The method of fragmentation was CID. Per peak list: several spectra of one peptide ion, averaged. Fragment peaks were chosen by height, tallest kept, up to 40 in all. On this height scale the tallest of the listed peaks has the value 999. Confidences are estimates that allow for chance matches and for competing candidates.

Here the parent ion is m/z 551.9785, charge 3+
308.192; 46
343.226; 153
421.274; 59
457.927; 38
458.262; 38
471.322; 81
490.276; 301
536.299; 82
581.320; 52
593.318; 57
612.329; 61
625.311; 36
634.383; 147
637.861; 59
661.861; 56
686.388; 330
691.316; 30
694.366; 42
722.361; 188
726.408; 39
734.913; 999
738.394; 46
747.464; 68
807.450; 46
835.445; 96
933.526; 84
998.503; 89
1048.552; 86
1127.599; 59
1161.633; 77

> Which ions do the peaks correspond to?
[(343.226, "y3 +PVK"), (471.322, "y4 +K"), (634.383, "y5 +Y"), (747.464, "y6 +L"), (933.526, "y8 +GE"), (1048.552, "y9 +D"), (1161.633, "y10 +I"), (581.320, "y10 2+"), (637.861, "y11 2+ +I"), (686.388, "y12 2+ +P"), (457.927, "y12 3+"), (734.913, "y13 2+ +P"), (490.276, "y13 3+"), (458.262, "y8-H2O 2+"), (308.192, "int. PPI"), (421.274, "int. PPII"), (536.299, "int. PPIID"), (593.318, "int. PPIIDG"), (625.311, "int. PIIDGE")]

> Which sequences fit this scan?
GQPPIIDGELYKPVK (prob. 0.99)